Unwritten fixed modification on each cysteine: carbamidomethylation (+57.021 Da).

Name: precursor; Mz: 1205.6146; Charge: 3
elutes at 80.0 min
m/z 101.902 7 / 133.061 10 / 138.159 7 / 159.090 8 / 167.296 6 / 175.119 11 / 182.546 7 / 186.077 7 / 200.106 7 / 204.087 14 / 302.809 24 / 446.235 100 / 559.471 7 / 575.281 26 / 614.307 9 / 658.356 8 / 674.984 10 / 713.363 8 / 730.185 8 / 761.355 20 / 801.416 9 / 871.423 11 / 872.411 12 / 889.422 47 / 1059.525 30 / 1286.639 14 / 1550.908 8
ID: GVGVNEYGLPM[+15.9949]AVAQVLSQSLAQNLGIQWEPSSR (60%)
Precursor neutral mass: 3613.822 Da
Peak labels: 159.090 [imm. W] | 175.119 [y1] | 446.235 [y4] | 575.281 [y5] | 761.355 [y6] | 871.423 [b9-H2O] | 872.411 [b9-NH3] | 889.422 [y7] | 1059.525 [y9] | 1286.639 [y11]

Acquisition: Species listed for the study: Mus musculus and Rattus norvegicus. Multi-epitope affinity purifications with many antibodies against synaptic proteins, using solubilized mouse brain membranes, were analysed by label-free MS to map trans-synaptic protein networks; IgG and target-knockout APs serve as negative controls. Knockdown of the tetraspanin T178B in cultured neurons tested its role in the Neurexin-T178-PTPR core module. Proteins were subjected to digestion with trypsin.